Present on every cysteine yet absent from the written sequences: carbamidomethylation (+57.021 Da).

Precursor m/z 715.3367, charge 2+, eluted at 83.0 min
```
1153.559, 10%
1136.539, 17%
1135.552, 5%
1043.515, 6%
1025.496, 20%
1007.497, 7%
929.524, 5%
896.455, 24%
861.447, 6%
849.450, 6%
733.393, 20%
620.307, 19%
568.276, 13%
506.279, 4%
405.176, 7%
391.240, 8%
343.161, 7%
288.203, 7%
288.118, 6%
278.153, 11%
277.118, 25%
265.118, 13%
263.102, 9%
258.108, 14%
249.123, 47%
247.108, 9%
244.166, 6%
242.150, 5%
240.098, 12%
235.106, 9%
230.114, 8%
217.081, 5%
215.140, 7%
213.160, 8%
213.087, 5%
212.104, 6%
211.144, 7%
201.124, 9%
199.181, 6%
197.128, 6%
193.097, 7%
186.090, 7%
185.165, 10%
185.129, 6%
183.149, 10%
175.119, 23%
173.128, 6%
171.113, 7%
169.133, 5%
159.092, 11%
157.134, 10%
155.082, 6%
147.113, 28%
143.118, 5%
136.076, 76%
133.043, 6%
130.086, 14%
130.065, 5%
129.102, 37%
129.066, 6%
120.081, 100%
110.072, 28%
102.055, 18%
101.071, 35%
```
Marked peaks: 120.081 is F immonium; 136.076 is Y immonium; 249.123 is a2; 129.102 is y1-H2O; 101.071 is Q immonium; 147.113 is y1; 277.118 is b2; 896.455 is y7; 733.393 is y6; 1025.496 is y8; 620.307 is y5; 102.055 is E immonium; 1136.539 is y9-NH3; 130.086 is y1-NH3; 258.108 is int(EQ); 568.276 is y9-H2O²⁺; 240.098 is int(EQ-H2O); 278.153 is y2; 1153.559 is y9; 391.240 is y3; 230.114 is int(EQ-CO); 343.161 is int(LND); 405.176 is b3; 1135.552 is y9-H2O
Likeliest peptide: FEQEYLNDLMK
ID confidence: 99%
Modifications: none
Formula: C64H96N14O21S
Calculated monoisotopic mass: 1428.6595 Da
Precursor mass error: -0.5 ppm
Explained intensity: 65%
Bonds covered: 8 of 10
Protein: Lymphocyte antigen 75 (LY75, O60449)
Protein positions: 536-546
Organism: Homo sapiens
Precursor neutral mass: 1428.659 Da
Residues the ladder does not order: F1-E2, N7-D8

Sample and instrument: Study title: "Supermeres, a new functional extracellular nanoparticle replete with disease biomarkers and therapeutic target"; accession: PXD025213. Organism(s): Homo sapiens. Enzyme used for proteolysis: trypsin. Spectra were recorded on Q Exactive Plus using HCD fragmentation.